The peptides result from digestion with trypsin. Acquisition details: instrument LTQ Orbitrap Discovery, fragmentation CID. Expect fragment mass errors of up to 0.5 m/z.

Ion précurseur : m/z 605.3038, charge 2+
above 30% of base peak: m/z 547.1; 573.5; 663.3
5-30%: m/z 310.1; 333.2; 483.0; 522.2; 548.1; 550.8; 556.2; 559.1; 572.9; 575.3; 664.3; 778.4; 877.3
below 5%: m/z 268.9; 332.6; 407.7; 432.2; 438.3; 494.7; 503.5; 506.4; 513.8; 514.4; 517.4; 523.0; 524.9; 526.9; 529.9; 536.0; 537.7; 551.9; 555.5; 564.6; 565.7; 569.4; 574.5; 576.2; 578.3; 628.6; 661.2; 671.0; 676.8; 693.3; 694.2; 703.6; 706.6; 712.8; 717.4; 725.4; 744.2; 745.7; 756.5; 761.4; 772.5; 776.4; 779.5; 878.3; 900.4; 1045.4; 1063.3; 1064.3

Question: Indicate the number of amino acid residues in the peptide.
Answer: 9 amino acid residues.

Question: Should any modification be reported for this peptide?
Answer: Yes; carbamidomethylation on the N-terminus and oxidation on M1.

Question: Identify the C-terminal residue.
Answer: Lysine, symbol K.

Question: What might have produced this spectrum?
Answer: [Carbamidomethyl]-M[Oxidation]QVDPQKYK (fairly confident, 90%)

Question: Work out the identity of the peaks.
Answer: 310.1 is y2 | 438.3 is y3 | 663.3 is y5 | 778.4 is y6 | 877.3 is y7 | 432.2 is b3 | 547.1 is b4 | 900.4 is b7 | 1063.3 is b8 | 1045.4 is b8-18 | 744.2 is a6 | 548.1 is b4+i | 664.3 is y5+i | 779.5 is y6+i | 878.3 is y7+i | 1064.3 is b8+i